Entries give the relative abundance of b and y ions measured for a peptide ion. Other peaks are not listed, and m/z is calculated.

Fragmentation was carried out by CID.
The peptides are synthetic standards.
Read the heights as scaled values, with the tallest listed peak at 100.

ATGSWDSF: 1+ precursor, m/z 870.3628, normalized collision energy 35
#1 253.118	1 = y2
#2 317.146	5 = b4
#3 368.145	6 = y3
#4 503.225	26 = b5
#5 554.225	32 = y4
#6 618.252	100 = b6
#7 641.257	15 = y5
#8 698.278	27 = y6
#9 705.284	76 = b7
#10 799.326	9 = y7

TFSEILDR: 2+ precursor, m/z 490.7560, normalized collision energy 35
#1 175.119	2 = y1
#2 249.123	28 = b2
#3 290.146	6 = y2
#4 336.155	3 = b3
#5 366.698	2 = y6^2
#6 403.230	13 = y3
#7 440.232	2 = y7^2
#8 465.198	4 = b4
#9 516.314	10 = y4
#10 578.282	5 = b5
#11 645.357	6 = y5
#12 691.366	3 = b6
#13 732.389	100 = y6
#14 806.393	2 = b7

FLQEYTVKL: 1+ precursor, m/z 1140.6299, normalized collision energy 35
#1 389.218	30 = b3
#2 460.313	30 = y4
#3 518.261	59 = b4
#4 623.376	59 = y5
#5 681.324	44 = b5
#6 752.419	37 = y6
#7 782.372	100 = b6
#8 880.477	30 = y7
#9 881.440	100 = b7
#10 993.562	7 = y8
#11 1009.535	22 = b8

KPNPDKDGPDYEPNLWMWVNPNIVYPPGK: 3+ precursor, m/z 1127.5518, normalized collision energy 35
#1 398.240	80 = y4
#2 552.278	10 = b5
#3 561.303	25 = y5
#4 660.372	5 = y6
#5 678.807	10 = b12^2
#6 773.456	5 = y7
#7 784.355	10 = b14^2
#8 795.400	20 = b7
#9 840.897	35 = b15^2
#10 887.499	10 = y8
#11 933.936	75 = b16^2
#12 964.498	5 = y16^2
#13 984.551	100 = y9
#14 999.457	100 = b17^2
#15 1013.024	10 = y17^2
#16 1064.501	35 = b10
#17 1077.546	10 = y18^2
#18 1092.496	85 = b18^2
#19 1098.594	90 = y10
#20 1142.031	25 = b19^2
#21 1197.663	55 = y11
#22 1199.052	80 = b20^2
#23 1227.564	10 = b11
#24 1293.628	25 = y22^2
#25 1304.600	10 = b22^2
#26 1356.607	40 = b12
#27 1361.142	10 = b23^2
#28 1383.742	65 = y12
#29 1410.676	55 = b24^2
#30 1514.782	35 = y13
#31 1521.229	10 = y26^2
#32 1578.250	10 = y27^2
#33 1700.862	15 = y14

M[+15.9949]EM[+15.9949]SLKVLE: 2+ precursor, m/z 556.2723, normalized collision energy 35
#1 244.658	3 = y4^2
#2 261.145	47 = y2
#3 277.085	16 = b2
#4 360.213	8 = y3
#5 376.669	3 = b6^2
#6 424.121	21 = b3
#7 426.204	41 = b7^2
#8 482.746	99 = b8^2
#9 488.308	38 = y4
#10 511.153	9 = b4
#11 601.392	5 = y5
#12 624.237	31 = b5
#13 688.424	23 = y6
#14 752.332	21 = b6
#15 835.459	24 = y7
#16 851.400	100 = b7
#17 964.502	78 = y8